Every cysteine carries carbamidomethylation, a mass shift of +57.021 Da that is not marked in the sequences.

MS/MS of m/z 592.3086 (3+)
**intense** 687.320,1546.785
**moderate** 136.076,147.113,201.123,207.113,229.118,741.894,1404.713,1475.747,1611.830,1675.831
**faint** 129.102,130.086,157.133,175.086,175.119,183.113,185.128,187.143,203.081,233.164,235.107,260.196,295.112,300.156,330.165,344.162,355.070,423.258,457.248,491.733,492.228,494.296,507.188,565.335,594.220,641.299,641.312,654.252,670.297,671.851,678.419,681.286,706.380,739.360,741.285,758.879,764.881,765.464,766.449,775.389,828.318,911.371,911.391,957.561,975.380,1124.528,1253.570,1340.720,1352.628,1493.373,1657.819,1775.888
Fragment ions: no assignments
Proposed peptides: unknown
Measured neutral mass: 1773.904 Da

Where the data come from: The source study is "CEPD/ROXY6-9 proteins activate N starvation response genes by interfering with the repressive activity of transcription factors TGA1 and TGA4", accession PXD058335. Organism(s): Arabidopsis thaliana. Experimental condition: strain: Col-0; material: root; treatment: biotin 150 µM, 1 h; extract: streptavidin pull-down of biotinylated proteins. The protease used was trypsin. Instrument = Q Exactive HF. The peak lists were processed by MaxQuant, which moves fragments of known charge to their 1+ m/z.